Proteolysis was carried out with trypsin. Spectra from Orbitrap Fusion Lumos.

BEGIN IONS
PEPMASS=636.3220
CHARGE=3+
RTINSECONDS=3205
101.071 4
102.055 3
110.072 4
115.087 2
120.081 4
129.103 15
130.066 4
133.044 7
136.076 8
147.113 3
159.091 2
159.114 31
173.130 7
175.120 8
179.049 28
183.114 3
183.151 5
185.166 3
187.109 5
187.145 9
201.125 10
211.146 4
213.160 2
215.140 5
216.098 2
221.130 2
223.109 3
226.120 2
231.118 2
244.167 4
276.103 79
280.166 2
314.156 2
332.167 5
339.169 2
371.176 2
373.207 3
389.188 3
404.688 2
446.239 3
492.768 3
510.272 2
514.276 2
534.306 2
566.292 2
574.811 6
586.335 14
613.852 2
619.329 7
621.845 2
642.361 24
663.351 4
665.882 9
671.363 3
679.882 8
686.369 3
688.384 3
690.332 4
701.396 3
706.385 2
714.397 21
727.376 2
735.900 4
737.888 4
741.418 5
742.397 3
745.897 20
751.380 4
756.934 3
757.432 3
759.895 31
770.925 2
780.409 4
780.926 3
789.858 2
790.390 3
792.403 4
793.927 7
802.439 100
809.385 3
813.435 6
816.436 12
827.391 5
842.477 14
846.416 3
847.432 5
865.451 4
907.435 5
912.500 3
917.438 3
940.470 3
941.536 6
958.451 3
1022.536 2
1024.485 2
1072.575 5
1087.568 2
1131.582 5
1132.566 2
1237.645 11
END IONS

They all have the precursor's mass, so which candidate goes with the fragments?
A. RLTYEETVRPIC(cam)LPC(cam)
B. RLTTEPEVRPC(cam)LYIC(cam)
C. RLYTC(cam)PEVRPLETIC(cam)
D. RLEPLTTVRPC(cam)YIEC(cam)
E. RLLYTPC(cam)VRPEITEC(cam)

A; RLTYEETVRPIC(cam)LPC(cam).

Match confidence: 0.99
Explained peaks:
m/z 102.055: E immonium
m/z 133.044: C(cam) immonium
m/z 136.076: Y immonium
m/z 179.049: y1
m/z 276.103: y2
m/z 371.176: y3-H2O
m/z 389.188: y3
m/z 534.306: b4
m/z 566.292: b9-NH3++
m/z 574.811: b9++
m/z 663.351: b5
m/z 671.363: b11-NH3++
m/z 679.882: b11++
m/z 751.380: b12-NH3++
m/z 759.895: b12++
m/z 816.436: b13++
m/z 1131.582: b9-NH3